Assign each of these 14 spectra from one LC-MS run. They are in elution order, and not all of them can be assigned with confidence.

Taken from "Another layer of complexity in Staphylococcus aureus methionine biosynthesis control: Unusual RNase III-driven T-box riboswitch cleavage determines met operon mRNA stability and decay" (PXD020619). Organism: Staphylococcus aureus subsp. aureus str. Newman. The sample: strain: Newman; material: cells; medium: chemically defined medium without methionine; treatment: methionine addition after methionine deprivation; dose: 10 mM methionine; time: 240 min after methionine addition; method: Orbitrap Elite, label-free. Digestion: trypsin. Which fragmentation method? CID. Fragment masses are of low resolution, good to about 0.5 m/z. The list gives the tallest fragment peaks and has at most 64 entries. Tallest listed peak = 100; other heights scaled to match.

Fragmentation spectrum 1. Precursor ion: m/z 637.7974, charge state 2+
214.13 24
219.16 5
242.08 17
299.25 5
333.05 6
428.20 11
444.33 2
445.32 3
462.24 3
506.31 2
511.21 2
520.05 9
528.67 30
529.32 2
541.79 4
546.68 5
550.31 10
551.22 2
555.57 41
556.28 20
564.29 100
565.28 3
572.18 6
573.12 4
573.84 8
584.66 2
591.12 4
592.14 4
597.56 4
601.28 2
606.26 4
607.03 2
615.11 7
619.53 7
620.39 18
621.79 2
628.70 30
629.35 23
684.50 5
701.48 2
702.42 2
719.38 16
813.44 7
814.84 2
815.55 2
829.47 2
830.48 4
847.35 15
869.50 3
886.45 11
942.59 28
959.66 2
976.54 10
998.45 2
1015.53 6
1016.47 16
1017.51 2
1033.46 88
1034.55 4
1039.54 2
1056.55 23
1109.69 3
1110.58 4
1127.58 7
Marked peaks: y2 +AE 219.16; y3 +N 333.05; y4 +E 462.24; y6 +KE 719.38; y7 +Q 847.35; y8 +E 976.54; y9 +G 1033.46; y10^2 +I 573.84; b2 +(cam)-AI 242.08; b3 +G 299.25; b4 +E 428.20; b5 +Q 556.28; b6 +K 684.50; b7 +E 813.44; b8 +E 942.59; b9 +N 1056.55; b10 +A 1127.58; b10^2 564.29; y7-H2O 829.47; y9-H2O 1015.53; y9-NH3 1016.47; b9-NH3 1039.54; b10-H2O 1109.69; b10-NH3 1110.58; a2 214.13; precursor-H2O^2 628.70; y9-NH3 isotope 1017.51; y9 isotope 1034.55
Proposed sequence: (cam)-AIGEQKEENAE
Probability correct: 75%
Observed mass: 1273.580 Da

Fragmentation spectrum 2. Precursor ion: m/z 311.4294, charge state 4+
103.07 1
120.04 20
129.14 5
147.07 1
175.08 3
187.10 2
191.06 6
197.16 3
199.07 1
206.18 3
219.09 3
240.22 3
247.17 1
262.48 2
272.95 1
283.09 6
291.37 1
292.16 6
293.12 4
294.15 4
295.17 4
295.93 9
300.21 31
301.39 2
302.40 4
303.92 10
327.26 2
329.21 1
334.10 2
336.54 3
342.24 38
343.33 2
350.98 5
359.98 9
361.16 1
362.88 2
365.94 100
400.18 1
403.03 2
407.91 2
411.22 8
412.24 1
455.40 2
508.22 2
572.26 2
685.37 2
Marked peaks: y1 +R 175.08; y3 +VH 411.22; y3^2 206.18; y6^2 +VTI 362.88; y7^3 +K(cam) 303.92; y8^3 +D 342.24; y9^3 +A 365.94; b2 +FA 219.09; a2 191.06; b6^2 or y9-H2O^3 359.98; imm F 120.04; y3 isotope 412.24
Proposed sequence: FADK(cam)VTIVHR
Probability correct: 70%
Observed mass: 1241.688 Da

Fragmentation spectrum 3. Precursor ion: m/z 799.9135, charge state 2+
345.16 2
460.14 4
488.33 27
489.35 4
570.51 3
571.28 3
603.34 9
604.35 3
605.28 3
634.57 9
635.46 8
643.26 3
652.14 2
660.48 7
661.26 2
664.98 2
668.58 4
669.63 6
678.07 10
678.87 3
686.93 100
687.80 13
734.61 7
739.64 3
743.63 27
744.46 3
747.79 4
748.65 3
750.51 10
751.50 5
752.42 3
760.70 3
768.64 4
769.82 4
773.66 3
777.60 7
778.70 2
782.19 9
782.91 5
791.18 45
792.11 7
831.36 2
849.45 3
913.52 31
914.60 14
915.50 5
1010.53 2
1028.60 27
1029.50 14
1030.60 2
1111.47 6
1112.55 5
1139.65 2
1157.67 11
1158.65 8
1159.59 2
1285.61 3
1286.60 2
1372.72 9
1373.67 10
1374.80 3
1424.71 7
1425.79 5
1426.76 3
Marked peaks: y3 +K(cam)KR 488.33; y4 +D 603.34; y5 +F 750.51; y6 +Y 913.52; y7 +D 1028.60; y8 +E 1157.67; y9 +Q 1285.61; y10 +S 1372.72; y10^2 686.93; y11^2 +L 743.63; b5 571.28; b7 +DY 849.45; b9 +FD 1111.47; b11 +K(cam)K 1424.71; y7-H2O 1010.53; y8-H2O 1139.65; y9-H2O^2 634.57; y10-H2O^2 678.07; b7-H2O 831.36; precursor-H2O^2 791.18; y3 isotope 489.35; y4 isotope 604.35; y5 isotope 751.50; y6 isotope 914.60; y7 isotope 1029.50; b9 isotope 1112.55; y8 isotope 1158.65; y9 isotope 1286.60; b11 isotope 1425.79
Proposed sequence: ILSQEDYFDK(cam)KR
Probability correct: 40%
Alternative assignments: ILSQEDYFDKK(cam)R (35%)
The doubt is over which residue is modified.
Observed mass: 1597.812 Da

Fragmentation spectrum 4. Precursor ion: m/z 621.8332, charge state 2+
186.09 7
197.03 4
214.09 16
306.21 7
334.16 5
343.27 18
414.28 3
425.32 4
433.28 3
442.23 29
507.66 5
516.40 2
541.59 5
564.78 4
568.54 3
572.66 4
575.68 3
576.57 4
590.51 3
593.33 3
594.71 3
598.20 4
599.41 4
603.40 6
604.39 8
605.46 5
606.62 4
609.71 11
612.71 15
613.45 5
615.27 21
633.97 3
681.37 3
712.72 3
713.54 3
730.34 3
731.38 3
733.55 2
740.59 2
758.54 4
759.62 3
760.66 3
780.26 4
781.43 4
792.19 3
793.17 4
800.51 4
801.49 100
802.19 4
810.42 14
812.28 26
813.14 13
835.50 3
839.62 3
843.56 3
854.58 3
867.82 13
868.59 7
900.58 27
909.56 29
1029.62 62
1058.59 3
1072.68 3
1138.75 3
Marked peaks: y7 801.49; y8 +V 900.58; y9 +E 1029.62; b2 +NV 214.09; b3 +E 343.27; b4 +V 442.23; b8 854.58; b2-NH3 197.03; b4-NH3 425.32; a2 186.09; a4 414.28; precursor-H2O^2 612.71
Proposed sequence: NVEVPVSQ(deam)LEK
Probability correct: 90%
Chemical formula: C54H91N13O20
Calculated monoisotopic mass: 1241.6503 Da
Precursor error: +1.2 ppm
Observed mass: 1241.652 Da

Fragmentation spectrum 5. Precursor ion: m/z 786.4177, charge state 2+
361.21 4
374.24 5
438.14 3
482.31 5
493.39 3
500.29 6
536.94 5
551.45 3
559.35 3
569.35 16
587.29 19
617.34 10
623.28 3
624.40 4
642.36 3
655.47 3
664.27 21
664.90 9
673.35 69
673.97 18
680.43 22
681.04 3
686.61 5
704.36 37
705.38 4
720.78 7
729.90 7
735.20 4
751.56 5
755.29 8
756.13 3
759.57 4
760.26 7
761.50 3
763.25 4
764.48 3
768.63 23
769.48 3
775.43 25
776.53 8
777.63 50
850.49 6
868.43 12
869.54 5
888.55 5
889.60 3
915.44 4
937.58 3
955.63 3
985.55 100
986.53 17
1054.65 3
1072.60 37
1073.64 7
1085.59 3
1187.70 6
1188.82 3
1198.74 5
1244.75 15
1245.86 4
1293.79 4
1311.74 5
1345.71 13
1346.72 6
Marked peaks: -
Proposed sequence: none found
Observed mass: 1570.821 Da

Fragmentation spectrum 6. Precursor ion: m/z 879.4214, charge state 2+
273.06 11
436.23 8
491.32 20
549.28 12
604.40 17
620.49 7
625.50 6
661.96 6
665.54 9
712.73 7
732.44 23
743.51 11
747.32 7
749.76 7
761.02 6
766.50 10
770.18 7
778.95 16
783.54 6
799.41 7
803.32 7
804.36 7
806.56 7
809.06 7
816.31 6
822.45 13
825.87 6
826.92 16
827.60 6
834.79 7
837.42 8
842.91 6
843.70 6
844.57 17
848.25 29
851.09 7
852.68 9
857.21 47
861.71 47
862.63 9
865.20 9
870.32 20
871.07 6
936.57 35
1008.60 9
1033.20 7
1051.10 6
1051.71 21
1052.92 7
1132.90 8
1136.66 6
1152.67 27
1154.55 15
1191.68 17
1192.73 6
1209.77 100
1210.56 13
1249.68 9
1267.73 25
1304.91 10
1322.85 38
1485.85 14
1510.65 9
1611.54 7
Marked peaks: y4 491.32; y5 +I 604.40; y6 +Q 732.44; y8 +GF 936.57; y9 +N(deam) 1051.71; y10 +T 1152.67; y11 +G 1209.77; y12 +L 1322.85; y12^2 661.96; y13 +Y 1485.85; y13^2 743.51; y14^2 +A 778.95; b3 +NSA 273.06; b4 +Y 436.23; b5 +L 549.28; b8 +GTN(deam) 822.45; b11 +GFQ 1154.55; b12 +I 1267.73; b14 +NE 1510.65; y11-H2O 1191.68; b8-H2O 804.36; b10-H2O 1008.60; b11-H2O 1136.66; b12-H2O 1249.68; precursor-H2O^2 870.32
Proposed sequence: NSAYLGTN(deam)GFQINETK
Probability correct: 98%
Chemical formula: C76H116N20O28
Calculated monoisotopic mass: 1756.8268 Da
Precursor error: +0.8 ppm
Observed mass: 1756.828 Da

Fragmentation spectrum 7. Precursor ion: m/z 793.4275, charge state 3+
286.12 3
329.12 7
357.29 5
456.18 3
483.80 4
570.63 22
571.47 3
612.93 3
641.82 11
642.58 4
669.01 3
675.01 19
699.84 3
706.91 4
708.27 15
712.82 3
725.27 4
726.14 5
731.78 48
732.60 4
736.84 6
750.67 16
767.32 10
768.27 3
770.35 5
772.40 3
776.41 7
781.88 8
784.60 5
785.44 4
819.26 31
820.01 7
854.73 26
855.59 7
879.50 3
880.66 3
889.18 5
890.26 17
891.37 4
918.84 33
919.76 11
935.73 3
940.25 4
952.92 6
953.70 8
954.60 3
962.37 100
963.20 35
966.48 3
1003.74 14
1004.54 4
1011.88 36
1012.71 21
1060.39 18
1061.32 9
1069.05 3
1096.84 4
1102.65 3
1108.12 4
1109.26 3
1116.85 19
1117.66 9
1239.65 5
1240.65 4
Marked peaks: y10^2 570.63; y14^2 750.67; y15^2 +H 819.26; y16^2 +A 854.73; y17^2 +A 890.26; y18^2 +G 918.84; y19^2 +S 962.37; y19^3 641.82; y20^2 +V 1011.88; y20^3 675.01; y22^2 +GL 1096.84; y22^3 731.78; b4 357.29; b5 +V 456.18; b10 879.50; b11 +S 966.48; b11^2 483.80; b14 +TGD 1239.65; b21^2 1003.74; b22^2 +I 1060.39; b23^2 +I 1116.85; b14 isotope 1240.65
Proposed sequence: ADGLVSGAAHSTGDTVRPALQ(deam)IIK
Probability correct: 90%
Chemical formula: C102H172N30O35
Calculated monoisotopic mass: 2377.2601 Da
Precursor error: +0.2 ppm
Observed mass: 2377.261 Da

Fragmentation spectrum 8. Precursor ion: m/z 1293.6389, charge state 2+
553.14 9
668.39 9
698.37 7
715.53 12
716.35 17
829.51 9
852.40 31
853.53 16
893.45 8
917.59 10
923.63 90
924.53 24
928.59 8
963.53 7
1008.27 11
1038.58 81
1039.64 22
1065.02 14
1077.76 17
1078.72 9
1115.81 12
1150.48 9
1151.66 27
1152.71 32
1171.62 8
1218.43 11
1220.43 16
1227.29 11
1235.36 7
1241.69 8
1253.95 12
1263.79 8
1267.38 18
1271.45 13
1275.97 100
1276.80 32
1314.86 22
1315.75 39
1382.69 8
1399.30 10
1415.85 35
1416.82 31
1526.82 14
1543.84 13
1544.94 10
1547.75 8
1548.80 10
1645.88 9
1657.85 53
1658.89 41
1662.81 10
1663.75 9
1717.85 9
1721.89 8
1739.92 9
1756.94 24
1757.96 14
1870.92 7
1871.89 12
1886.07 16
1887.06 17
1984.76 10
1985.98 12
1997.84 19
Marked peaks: y6 715.53; y7 +H 852.40; y8 +A 923.63; y9 +D 1038.58; y10 +I 1151.66; y11 +Y 1314.86; y12 +T 1415.85; y13 +Q 1543.84; y14 +N 1657.85; y15 +V 1756.94; y16 +E 1886.07; y17^2 +E 1008.27; b8 928.59; b11 +NQT 1271.45; b13 +YI 1547.75; b14 +D 1662.81; b16 +AH 1870.92; b17 +N 1984.76; y6-NH3 698.37; y13-NH3 1526.82; y15-NH3 1739.92; y21-H2O^2 1227.29; b5-H2O 553.14; b10-H2O 1152.71; b14-NH3 1645.88; b7 or y14^2 829.51; y7 isotope 853.53; y8 isotope 924.53; y9 isotope 1039.64; y12 isotope 1416.82; y13 isotope 1544.94; b13 isotope 1548.80; y14 isotope 1658.89; b14 isotope 1663.75; y15 isotope 1757.96; y16 isotope 1887.06
Proposed sequence: NQNTIEEVNQTYIDAHNIDVVR at M+1
Probability correct: 98%
Chemical formula: C109H173N33O40
Calculated monoisotopic mass: 2584.2518 Da
Observed mass: 2585.263 Da (M+1 peak)

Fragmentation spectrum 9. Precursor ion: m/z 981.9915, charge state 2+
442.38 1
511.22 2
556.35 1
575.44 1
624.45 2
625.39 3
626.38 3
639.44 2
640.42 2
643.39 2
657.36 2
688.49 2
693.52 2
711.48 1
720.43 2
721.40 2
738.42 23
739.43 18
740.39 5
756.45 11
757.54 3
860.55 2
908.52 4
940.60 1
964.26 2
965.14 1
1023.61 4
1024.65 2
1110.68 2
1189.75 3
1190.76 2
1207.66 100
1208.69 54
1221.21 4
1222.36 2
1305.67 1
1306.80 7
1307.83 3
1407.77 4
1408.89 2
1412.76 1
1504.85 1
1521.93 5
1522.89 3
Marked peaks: y6 688.49; y8 +GY 908.52; y9 +N(deam) 1023.61; y11 +PS 1207.66; y12 +V 1306.80; y13 +T 1407.77; y14 +N 1521.93; b6 556.35; b7 +T 657.36; b8 +V 756.45; y11-H2O 1189.75; b7-NH3 640.42; b8-H2O 738.42; b8 isotope 757.54; y9 isotope 1024.65; y11-H2O isotope 1190.76; y11 isotope 1208.69; y12 isotope 1307.83; y13 isotope 1408.89; y14 isotope 1522.89
Proposed sequence: AGEAINTVPSN(deam)GYLEGTIR
Probability correct: 98%
Chemical formula: C84H135N23O31
Calculated monoisotopic mass: 1961.9694 Da
Precursor error: -0.5 ppm
Observed mass: 1961.968 Da

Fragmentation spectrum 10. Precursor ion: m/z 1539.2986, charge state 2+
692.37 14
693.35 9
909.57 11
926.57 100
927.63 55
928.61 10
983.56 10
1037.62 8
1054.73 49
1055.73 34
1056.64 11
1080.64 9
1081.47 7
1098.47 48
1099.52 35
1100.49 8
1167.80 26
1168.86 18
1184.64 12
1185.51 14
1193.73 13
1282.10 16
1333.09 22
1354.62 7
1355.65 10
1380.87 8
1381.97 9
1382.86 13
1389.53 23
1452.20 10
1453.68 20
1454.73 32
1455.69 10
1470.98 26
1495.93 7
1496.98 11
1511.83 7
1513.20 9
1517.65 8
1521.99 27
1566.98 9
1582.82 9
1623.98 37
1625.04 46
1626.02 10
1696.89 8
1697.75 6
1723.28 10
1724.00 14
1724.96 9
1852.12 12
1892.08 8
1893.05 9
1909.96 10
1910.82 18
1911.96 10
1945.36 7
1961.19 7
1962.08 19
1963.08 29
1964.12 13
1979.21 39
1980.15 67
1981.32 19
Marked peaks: y9 926.57; y10 +K 1054.73; y11 +I 1167.80; y13 +TI 1381.97; y14 +N 1495.93; y15 +A 1566.98; y16 +G 1623.98; y18 +Q(deam)V 1852.12; y19 +Q 1980.15; y22^2 +QYD 1193.73; y25^2 +LYD 1389.53; y26^2 +Y 1470.98; b5 692.37; b7 +QY 983.56; b8 +D 1098.47; b10 +QQ(deam) 1355.65; b11 +V 1454.73; b12 +G 1511.83; b13 +A 1582.82; b14 +N 1696.89; b16 +TI 1910.82; y9-NH3 909.57; y10-NH3 1037.62; y19-NH3 1963.08; y9 isotope 927.63; y10 isotope 1055.73; b8 isotope 1099.52; y11 isotope 1168.86; b11 isotope 1455.69; y16 isotope 1625.04; b14 isotope 1697.75; b16 isotope 1911.96; y19-NH3 isotope 1964.12; y19 isotope 1981.32
Proposed sequence: HYLYDQYDQQ(deam)VGANTIIKPGLQASVVR
Probability correct: 40%
Alternative assignments: HYLYDQYDQQVGAN(deam)TIIKPGLQASVVR (25%); HYLYDQYDQQVGANTIIKPGLQ(deam)ASVVR (10%); HYLYDQYDQ(deam)QVGANTIIKPGLQASVVR (5%)
Observed mass: 3076.583 Da

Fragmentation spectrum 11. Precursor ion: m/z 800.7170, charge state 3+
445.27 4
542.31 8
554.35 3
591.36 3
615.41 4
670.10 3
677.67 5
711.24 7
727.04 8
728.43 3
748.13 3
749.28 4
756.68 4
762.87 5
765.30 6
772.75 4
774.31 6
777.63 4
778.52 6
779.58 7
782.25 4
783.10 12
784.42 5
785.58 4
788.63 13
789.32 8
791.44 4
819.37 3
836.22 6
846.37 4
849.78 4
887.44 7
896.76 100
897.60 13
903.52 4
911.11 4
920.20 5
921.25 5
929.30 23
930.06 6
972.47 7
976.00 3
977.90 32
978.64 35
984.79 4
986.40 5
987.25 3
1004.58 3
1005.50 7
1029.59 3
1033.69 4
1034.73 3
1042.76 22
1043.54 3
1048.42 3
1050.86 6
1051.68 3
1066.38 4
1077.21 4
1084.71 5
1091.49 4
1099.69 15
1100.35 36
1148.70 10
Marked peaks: y16^2 896.76; y17^2 +Y 978.64; y18^2 +E 1042.76; y19^2 +N 1100.35; b4 445.27; b8-H2O 929.30
Proposed sequence: NSNEYPEIVFVGN(deam)HLSSTYTK
Probability correct: 50%
Alternative assignments: N(deam)SNEYPEIVFVGNHLSSTYTK (15%); NSN(deam)EYPEIVFVGNHLSSTYTK (5%)
The doubt is over which residue is modified.
Observed mass: 2399.129 Da

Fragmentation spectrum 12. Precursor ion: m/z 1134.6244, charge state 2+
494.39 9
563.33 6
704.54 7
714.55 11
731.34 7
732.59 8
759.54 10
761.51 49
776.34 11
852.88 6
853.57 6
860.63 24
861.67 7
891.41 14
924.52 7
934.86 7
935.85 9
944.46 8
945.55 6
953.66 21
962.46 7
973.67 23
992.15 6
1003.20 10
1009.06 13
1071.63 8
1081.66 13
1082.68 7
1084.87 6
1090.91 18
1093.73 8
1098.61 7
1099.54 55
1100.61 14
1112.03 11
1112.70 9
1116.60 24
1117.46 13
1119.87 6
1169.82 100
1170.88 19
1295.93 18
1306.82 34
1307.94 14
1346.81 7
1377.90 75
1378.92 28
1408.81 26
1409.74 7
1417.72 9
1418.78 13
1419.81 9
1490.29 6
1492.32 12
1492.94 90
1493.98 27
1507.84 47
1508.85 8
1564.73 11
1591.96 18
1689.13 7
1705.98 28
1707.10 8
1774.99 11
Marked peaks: y4 494.39; y6 +PI 704.54; y7 +G 761.51; y8 +V 860.63; y9 +I 973.67; y11 +PV 1169.82; y12 +H 1306.82; y13 +A 1377.90; y14 +N(deam) 1492.94; y15 +V 1591.96; y16 +N 1705.98; y16^2 853.57; y18^2 +SL 953.66; b5 563.33; b7 +NV 776.34; b8 +N(deam) 891.41; b9 +A 962.46; b10 +H 1099.54; b13 +PVI 1408.81; b14 +V 1507.84; b15 +G 1564.73; b17 +PI 1774.99; y16-NH3 1689.13; b7-NH3 759.54; b9-H2O 944.46; b10-H2O 1081.66; a10 1071.63; y8 isotope 861.67; b10 isotope 1100.61; y11 isotope 1170.88; y12 isotope 1307.94; y13 isotope 1378.92; b13 isotope 1409.74; y14 isotope 1493.98; b14 isotope 1508.85; y16 isotope 1707.10
Proposed sequence: YAQSLNVN(deam)AHPVIVGPITFVK
Probability correct: 98%
Chemical formula: C106H166N26O29
Calculated monoisotopic mass: 2267.2314 Da
Precursor error: +1.3 ppm
Observed mass: 2267.234 Da

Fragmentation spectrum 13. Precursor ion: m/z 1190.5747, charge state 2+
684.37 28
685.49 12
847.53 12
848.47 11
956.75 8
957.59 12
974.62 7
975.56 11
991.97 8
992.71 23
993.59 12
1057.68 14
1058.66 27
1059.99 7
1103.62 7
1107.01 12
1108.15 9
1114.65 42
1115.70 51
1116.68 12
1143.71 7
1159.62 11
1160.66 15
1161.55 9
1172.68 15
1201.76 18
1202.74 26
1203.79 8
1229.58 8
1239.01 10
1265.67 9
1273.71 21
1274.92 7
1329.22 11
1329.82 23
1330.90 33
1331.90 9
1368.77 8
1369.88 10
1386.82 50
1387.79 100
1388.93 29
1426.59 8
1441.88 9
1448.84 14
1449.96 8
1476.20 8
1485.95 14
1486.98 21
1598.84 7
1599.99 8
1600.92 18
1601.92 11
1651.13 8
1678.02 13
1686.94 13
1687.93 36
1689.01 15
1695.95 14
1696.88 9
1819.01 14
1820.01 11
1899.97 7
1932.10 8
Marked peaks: y6 684.37; y7 +Y 847.53; y9 +PL 1057.68; y10 +G 1114.65; y11 +S 1201.76; y13 +GA 1329.82; y14 +G 1386.82; y15 +V 1485.95; y16 +N(deam) 1600.92; y17 +S 1687.93; y18 +M 1819.01; y19 +L 1932.10; b10 993.59; b14 1265.67; b18 1695.95; b20 +GF 1899.97; y14-H2O 1368.77; b10-H2O 975.56; b13-H2O 1160.66; y6 isotope 685.49; b13-H2O isotope 1161.55; y16 isotope 1601.92; y17 isotope 1689.01; b18 isotope 1696.88; y18 isotope 1820.01
Proposed sequence: STGMALMSN(deam)VGGASGPLYGFSFVK at M+1
Probability correct: 90%
Chemical formula: C106H163N25O33S2
Calculated monoisotopic mass: 2378.1287 Da
Observed mass: 2379.135 Da (M+1 peak)

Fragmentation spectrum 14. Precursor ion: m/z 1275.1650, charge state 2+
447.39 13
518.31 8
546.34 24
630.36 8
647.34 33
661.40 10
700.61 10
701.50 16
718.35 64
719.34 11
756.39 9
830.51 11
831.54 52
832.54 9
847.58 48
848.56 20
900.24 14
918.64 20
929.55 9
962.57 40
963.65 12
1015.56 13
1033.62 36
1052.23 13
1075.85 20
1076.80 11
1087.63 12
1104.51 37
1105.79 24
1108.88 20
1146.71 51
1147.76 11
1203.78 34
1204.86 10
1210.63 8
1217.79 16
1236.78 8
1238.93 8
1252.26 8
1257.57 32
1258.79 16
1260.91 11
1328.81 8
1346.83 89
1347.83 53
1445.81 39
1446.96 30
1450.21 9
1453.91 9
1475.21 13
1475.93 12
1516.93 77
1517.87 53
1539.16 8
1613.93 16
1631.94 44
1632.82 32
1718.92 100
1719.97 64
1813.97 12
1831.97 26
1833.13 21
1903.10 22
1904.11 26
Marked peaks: y5 546.34; y6 +D 661.40; y7 +W 847.58; y8 +D 962.57; y10 +AL 1146.71; y12 +AE 1346.83; y13 +V 1445.81; y14 +A 1516.93; y15 +D 1631.94; y16 +S 1718.92; y17 +L 1831.97; y18 +A 1903.10; y20^2 +AE 1052.23; y21^2 +I 1108.88; b3 +(cam)-YII 447.39; b4 +A 518.31; b5 +E 647.34; b6 +A 718.35; b7 +L 831.54; b8 +S 918.64; b9 +D 1033.62; b10 +A 1104.51; b11 +V 1203.78; y7-NH3 830.51; y12-H2O 1328.81; y15-H2O 1613.93; y17-H2O 1813.97; b9-H2O 1015.56; b10-NH3 1087.63; b6 isotope 719.34; b7 isotope 832.54; y7 isotope 848.56; y8 isotope 963.65; y10 isotope 1147.76; b11 isotope 1204.86; y12 isotope 1347.83; y13 isotope 1446.96; y14 isotope 1517.87; y15 isotope 1632.82; y16 isotope 1719.97; y17 isotope 1833.13; y18 isotope 1904.11
Proposed sequence: (cam)-YIIAEALSDAVAEALDWDKASIK
Probability correct: 70%
Observed mass: 2548.315 Da